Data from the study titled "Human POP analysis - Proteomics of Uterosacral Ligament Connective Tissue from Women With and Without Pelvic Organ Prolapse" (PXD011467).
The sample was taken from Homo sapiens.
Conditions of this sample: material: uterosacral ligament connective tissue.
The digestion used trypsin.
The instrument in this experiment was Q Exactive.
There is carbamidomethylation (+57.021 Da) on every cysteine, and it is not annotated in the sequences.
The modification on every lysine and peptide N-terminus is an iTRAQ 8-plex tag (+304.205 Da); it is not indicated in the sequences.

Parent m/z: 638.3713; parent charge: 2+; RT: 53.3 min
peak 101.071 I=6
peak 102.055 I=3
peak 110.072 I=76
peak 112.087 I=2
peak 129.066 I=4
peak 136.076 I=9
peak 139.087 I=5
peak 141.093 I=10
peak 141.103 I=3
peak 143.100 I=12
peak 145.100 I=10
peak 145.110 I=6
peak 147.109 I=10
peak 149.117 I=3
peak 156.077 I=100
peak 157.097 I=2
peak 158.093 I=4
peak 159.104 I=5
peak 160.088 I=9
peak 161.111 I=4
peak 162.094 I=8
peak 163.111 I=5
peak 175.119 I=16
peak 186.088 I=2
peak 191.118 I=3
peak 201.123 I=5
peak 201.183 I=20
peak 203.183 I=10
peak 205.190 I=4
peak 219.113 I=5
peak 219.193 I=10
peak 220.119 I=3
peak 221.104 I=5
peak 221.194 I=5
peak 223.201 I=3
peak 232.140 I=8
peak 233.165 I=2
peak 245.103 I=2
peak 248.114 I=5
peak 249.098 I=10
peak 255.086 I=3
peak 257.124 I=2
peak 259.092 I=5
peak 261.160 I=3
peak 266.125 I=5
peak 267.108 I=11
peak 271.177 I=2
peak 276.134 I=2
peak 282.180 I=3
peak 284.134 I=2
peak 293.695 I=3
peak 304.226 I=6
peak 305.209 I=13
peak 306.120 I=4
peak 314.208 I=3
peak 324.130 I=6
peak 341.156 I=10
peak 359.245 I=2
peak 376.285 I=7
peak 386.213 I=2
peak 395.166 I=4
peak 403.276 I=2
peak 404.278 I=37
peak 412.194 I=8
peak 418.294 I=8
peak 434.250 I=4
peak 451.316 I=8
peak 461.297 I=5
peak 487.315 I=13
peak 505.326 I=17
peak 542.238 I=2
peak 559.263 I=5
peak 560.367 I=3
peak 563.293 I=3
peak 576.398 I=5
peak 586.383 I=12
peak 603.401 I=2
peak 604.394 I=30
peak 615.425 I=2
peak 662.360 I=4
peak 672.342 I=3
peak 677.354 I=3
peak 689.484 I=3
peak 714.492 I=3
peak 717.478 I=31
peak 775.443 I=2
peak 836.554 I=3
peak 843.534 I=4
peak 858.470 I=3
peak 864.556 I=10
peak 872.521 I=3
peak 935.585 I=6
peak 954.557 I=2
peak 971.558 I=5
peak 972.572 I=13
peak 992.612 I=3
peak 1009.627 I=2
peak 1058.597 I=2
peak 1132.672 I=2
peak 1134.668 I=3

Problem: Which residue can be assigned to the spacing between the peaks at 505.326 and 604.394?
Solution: The separation is 99.068, consistent with valine (V) at residue mass 99.068.

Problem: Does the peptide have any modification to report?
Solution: No modification to report.

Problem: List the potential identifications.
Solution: VTVLFAGQH
Confidence: confident

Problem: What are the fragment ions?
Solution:
156.077: y1
110.072: imm H
404.278: b1
717.478: b4
604.394: b3
505.326: b2
487.315: b2-H2O
586.383: b3-H2O
267.108: y2-NH3
341.156: y3
864.556: b5
412.194: y4
376.285: a1
101.071: imm Q
324.130: y3-NH3
935.585: b6
576.398: a3
559.263: y5
266.125: y2-H2O
219.113: internal FA
201.123: internal TV
129.066: internal AG
158.093: internal GQ-CO
395.166: y4-NH3
836.554: a5
992.612: b7
672.342: y6
261.160: internal LF
314.208: internal TVL
191.118: internal FA-CO
689.484: a4
233.165: internal LF-CO
542.238: y5-NH3
386.213: y7 2+
276.134: internal FAG
257.124: internal AGQ
186.088: internal GQ
284.134: y2